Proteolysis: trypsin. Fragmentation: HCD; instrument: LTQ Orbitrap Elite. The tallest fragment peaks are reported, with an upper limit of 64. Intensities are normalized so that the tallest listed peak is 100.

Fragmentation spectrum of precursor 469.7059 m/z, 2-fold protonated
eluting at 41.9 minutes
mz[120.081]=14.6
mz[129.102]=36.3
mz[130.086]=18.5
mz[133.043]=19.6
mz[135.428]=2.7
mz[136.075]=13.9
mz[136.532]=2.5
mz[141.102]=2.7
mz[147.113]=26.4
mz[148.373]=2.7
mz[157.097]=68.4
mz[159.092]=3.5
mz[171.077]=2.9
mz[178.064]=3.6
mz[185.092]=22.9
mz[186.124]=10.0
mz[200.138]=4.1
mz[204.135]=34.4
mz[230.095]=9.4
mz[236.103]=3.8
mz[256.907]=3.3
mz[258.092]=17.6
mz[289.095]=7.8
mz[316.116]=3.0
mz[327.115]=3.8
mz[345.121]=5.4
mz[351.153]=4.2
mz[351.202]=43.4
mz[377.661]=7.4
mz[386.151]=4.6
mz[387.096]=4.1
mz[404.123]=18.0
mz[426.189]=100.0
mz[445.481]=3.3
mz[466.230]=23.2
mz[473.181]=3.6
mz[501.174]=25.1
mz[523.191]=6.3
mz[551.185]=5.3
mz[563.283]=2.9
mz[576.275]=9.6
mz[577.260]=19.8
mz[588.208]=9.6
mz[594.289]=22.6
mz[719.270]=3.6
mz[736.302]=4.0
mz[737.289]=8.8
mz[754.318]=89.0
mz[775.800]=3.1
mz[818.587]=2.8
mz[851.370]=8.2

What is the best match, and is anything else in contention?
  SPC(cam)QDFGK (firm)

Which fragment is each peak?
120.081 [immonium F], 129.102 [y1-H2O], 130.086 [y1-NH3], 133.043 [immonium C(cam)], 147.113 [y1], 157.097 [a2], 185.092 [b2], 186.124 [y2-H2O], 204.135 [y2], 230.095 [PC(cam)-CO internal], 258.092 [PC(cam) internal], 289.095 [C(cam)Q internal], 327.115 [b3-H2O], 345.121 [b3], 351.202 [y3], 377.661 [y6^2+], 386.151 [PC(cam)Q internal], 404.123 [C(cam)QD internal], 426.189 [y7^2+], 466.230 [y4], 473.181 [b4], 501.174 [PC(cam)QD internal], 576.275 [y5-H2O], 577.260 [y5-NH3], 588.208 [b5], 594.289 [y5], 736.302 [y6-H2O], 737.289 [y6-NH3], 754.318 [y6], 851.370 [y7]

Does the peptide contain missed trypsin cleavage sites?
The peptide contains none.

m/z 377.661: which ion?
m/z 377.661 is labelled y6^2+, which refers to the last 6 residues (CQDFGK), charge 2+.

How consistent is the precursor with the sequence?
Using the theoretical m/z of 469.7055, one obtains an error of +0.9 ppm.